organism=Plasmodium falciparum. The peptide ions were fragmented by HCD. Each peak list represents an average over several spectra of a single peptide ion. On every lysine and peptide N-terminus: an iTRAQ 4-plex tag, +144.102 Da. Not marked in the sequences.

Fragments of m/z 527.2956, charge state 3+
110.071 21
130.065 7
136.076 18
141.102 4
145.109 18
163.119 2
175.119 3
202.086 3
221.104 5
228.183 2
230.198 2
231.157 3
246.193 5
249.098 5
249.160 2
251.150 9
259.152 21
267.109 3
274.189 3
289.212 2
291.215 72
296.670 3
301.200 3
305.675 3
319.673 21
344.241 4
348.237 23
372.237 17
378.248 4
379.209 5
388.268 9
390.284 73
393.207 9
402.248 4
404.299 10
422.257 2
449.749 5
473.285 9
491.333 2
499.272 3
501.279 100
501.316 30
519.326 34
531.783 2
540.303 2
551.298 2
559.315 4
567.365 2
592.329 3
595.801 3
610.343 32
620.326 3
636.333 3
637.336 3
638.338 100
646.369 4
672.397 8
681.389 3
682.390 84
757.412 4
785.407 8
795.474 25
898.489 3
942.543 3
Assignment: NIEHFLYEVK
Certainty: confident, 99%
Mods: only the fixed ones; Elemental formula: C69[13C]6H114N16[15N]2O19; Explained intensity: 83%; Cleavages seen: 9 of 9; Residues whose order the peaks leave open: none
Peak labels:
110.071 21 immonium H
130.065 7 ?
136.076 18 immonium Y
141.102 4 ?
145.109 18 tag ion
163.119 2 ?
175.119 3 ?
202.086 3 ?
221.104 5 ?
228.183 2 ?
230.198 2 ?
231.157 3 a1+
246.193 5 ?
249.098 5 int. EH-H2O
249.160 2 ?
251.150 9 ?
259.152 21 b1+
267.109 3 int. EH
274.189 3 y1-NH3+
289.212 2 ?
291.215 72 y1+
296.670 3 ?
301.200 3 ?
305.675 3 ?
319.673 21 b4++
344.241 4 a2+
348.237 23 ?
372.237 17 b2+
378.248 4 ?
379.209 5 ?
388.268 9 ?
390.284 73 y2+
393.207 9 b5++
402.248 4 ?
404.299 10 ?
422.257 2 ?
449.749 5 b6++
473.285 9 a3+
491.333 2 ?
499.272 3 ?
501.279 100 b3+
501.316 30 y3-H2O+
519.326 34 y3+
531.783 2 ?
540.303 2 y7++
551.298 2 ?
559.315 4 ?
567.365 2 ?
592.329 3 ?
595.801 3 b8++
610.343 32 a4+
620.326 3 b4-H2O+
636.333 3 b9-H2O++
637.336 3 ?
638.338 100 b4+
646.369 4 ?
672.397 8 ?
681.389 3 ?
682.390 84 y4+
757.412 4 a5+
785.407 8 b5+
795.474 25 y5+
898.489 3 b6+
942.543 3 y6+